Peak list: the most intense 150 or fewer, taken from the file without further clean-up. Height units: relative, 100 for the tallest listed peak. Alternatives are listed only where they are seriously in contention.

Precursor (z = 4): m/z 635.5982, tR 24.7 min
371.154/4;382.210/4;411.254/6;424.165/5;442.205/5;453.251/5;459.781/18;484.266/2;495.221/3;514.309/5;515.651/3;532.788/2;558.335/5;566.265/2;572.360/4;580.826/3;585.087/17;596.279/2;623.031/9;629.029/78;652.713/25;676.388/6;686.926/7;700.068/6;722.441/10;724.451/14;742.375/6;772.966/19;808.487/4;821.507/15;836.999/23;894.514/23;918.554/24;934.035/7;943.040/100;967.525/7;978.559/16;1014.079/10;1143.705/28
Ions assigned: 514.309 -> y4; 724.451 -> y6 +PI; 821.507 -> y7 +P; 411.254 -> y7++; 918.554 -> y8 +P; 459.781 -> y8++; 1143.705 -> y10 +PK; 572.360 -> y10++; 686.926 -> y12++ +TK; 722.441 -> y13++ +A; 772.966 -> y14++ +T; 515.651 -> y14+++; 808.487 -> y15++ +A; 836.999 -> y16++ +G; 558.335 -> y16+++; 894.514 -> y17++ +D; 943.040 -> y18++ +P; 629.029 -> y18+++; 978.559 -> y19++ +A; 652.713 -> y19+++; 1014.079 -> y20++ +A; 676.388 -> y20+++; 700.068 -> y21+++ +A; 585.087 -> y24++++ +PAA; 371.154 -> b4; 934.035 -> y18-H2O++; 495.221 -> b6-H2O; 566.265 -> b7-H2O; 382.210 -> int(PAAAA)
Likeliest peptide: DSPAAAAAPDGATATKPKPPPIGPK[Carbamidomethyl]R [more likely than not]

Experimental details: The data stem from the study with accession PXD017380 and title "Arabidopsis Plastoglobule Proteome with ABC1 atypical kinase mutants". Organism(s): Arabidopsis thaliana. The peptides result from digestion with trypsin. Instrument for these spectra: Q Exactive.